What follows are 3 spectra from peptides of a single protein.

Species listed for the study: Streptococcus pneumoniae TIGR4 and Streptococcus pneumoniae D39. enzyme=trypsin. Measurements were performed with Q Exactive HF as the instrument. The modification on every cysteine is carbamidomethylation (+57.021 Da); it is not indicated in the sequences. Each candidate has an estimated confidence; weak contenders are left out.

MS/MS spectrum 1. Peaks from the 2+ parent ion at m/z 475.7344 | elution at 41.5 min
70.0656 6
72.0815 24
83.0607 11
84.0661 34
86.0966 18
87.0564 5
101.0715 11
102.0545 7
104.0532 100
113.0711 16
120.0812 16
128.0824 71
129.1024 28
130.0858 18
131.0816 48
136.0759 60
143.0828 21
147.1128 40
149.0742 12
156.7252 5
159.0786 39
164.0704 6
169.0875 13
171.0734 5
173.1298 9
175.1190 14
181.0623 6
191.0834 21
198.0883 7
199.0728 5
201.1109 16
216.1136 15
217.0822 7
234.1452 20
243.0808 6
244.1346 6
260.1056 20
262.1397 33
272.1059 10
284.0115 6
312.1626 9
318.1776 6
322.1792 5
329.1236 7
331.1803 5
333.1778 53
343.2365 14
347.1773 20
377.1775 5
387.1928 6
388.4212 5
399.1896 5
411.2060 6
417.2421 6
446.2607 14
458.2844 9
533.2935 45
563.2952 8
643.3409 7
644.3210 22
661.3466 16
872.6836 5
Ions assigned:
y1 +K	147.1128
y2 +D	262.1397
y3 +A	333.1778
y4 +I	446.2607
y5 +S	533.2935
y6 +Q	661.3466
y6(2+)	331.1803
b2 +AS	159.0786
y1-H2O	129.1024
y1-NH3	130.0858
y6-H2O	643.3409
y6-NH3	644.3210
b3-H2O	272.1059
a2	131.0816
int. MQ	260.1056
Imm-L/I	86.0966
Imm-Q	101.0715
Imm-M	104.0532
Best candidate: ASMQSIADK
Confidence: 0.95
Alternative assignments: AAM[Oxidation]QSIADK, 0.05
Different peptides fit this precursor.

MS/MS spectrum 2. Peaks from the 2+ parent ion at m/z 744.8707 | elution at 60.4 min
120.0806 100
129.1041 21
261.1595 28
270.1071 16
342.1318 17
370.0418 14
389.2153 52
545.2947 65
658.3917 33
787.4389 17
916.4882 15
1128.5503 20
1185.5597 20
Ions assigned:
y2 +NK	261.1595
y4 +GA	389.2153
y6 +GV	545.2947
y7 +I	658.3917
y8 +E	787.4389
y9 +E	916.4882
y11 +PD	1128.5503
y12 +G	1185.5597
a2	129.1041
int. GPD	270.1071
int. PDE	342.1318
Imm-F	120.0806
Best candidate: VGFGPDEEIGVGANK
Confidence: 0.99

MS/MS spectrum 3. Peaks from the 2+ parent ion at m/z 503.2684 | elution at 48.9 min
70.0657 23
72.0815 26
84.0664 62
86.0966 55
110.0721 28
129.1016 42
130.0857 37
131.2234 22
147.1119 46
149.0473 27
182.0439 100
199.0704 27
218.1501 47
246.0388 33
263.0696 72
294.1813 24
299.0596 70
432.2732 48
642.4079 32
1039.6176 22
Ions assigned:
y1 +K	147.1119
y2 +A	218.1501
y4 +TI	432.2732
y6 +PI	642.4079
b2 +DM[Oxidation]	263.0696
y1-H2O	129.1016
y1-NH3	130.0857
b2-CH4SO	199.0704
Imm-P	70.0657
Imm-L/I	86.0966
Best candidate: DM[Oxidation]TPITIAK
Confidence: 0.99

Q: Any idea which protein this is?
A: Peptidase T (pepT, Q04KS5, Streptococcus pneumoniae).

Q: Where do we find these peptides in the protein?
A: VGFGPDEEIGVGANK (170-184), ASMQSIADK (295-303), DMTPITIAK (331-339).

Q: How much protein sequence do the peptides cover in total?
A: Coverage: 33 of 406 residues, 8%.